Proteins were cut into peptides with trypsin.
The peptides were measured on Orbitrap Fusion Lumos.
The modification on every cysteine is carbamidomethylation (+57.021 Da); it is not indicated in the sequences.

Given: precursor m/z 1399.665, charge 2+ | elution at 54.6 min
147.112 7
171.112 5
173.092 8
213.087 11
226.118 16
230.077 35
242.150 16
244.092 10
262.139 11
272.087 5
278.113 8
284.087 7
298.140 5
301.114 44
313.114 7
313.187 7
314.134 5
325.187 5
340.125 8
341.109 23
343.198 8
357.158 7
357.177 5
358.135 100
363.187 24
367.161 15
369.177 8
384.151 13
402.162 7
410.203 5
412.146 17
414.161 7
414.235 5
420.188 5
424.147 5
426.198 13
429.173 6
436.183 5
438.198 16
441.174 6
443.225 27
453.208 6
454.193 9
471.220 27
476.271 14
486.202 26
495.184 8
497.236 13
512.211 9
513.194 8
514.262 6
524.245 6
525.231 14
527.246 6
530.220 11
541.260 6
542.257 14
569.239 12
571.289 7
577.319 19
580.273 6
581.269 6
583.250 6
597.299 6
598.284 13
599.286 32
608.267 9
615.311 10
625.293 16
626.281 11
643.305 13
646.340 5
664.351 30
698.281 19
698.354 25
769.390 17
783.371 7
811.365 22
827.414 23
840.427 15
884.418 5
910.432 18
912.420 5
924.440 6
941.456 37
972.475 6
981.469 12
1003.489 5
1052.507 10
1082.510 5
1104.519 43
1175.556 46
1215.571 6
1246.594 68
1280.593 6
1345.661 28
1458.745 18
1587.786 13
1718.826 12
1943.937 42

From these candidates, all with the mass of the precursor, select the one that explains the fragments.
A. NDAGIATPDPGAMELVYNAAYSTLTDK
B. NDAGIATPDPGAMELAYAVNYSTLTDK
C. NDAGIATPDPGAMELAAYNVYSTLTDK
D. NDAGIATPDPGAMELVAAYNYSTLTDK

Answer: D
Matching b and y ions: 20 for A, 20 for B, 19 for C and 23 for D.

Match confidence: 99%
Labelled peaks: 147.112 is y1; 171.112 is int GI; 173.092 is int AT; 213.087 is int PD; 226.118 is int PGA; 230.077 is b2; 242.150 is int AGI; 244.092 is int DAG; 262.139 is y2; 278.113 is int YN; 284.087 is b3-17; 301.114 is b3; 313.187 is int AGIA; 314.134 is int TPD; 340.125 is b4-18; 341.109 is b4-17; 343.198 is int GIAT; 357.158 is int PGAM; 357.177 is int DAGI; 358.135 is b4; 363.187 is y3; 367.161 is int PDPG; 420.188 is int AAYN; 438.198 is int PDPGA; 441.174 is int YNY; 443.225 is a5; 453.208 is b5-18; 454.193 is b5-17; 471.220 is b5; 476.271 is y4; 486.202 is int PGAME; 512.211 is int AYNY; 514.262 is a6; 524.245 is b6-18; 525.231 is b6-17; 542.257 is b6; 569.239 is int PDPGAM; 577.319 is y5; 599.286 is int PGAMEL; 615.311 is a7; 625.293 is b7-18; 626.281 is b7-17; 643.305 is b7; 646.340 is y6-18; 664.351 is y6; 827.414 is y7; 941.456 is y8; 972.475 is y18^2; 1104.519 is y9; 1175.556 is y10; 1246.594 is y11; 1345.661 is y12; 1458.745 is y13; 1587.786 is y14; 1718.826 is y15; 1943.937 is y18